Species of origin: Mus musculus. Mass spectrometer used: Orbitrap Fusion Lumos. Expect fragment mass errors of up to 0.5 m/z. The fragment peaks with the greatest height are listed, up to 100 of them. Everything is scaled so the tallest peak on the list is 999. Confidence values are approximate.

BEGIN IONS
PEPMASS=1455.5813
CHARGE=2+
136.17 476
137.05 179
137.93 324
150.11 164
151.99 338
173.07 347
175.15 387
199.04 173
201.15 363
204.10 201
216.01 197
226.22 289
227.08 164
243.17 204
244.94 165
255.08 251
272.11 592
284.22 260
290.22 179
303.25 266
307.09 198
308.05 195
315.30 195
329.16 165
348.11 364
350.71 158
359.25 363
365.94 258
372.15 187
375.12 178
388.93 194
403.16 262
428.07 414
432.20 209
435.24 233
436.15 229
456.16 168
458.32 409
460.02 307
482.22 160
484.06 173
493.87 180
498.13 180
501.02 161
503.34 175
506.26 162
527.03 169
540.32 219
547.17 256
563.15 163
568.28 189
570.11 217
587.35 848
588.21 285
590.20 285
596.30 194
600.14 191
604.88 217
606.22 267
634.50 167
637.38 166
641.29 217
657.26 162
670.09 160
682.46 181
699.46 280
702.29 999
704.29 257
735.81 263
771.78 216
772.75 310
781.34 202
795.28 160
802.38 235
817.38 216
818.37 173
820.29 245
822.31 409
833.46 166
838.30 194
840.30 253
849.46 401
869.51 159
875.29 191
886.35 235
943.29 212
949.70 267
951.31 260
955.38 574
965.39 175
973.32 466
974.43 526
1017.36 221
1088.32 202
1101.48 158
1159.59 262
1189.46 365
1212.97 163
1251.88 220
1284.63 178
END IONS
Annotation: no ion series assigned
Best candidate: unknown
Neutral mass: 2909.148 Da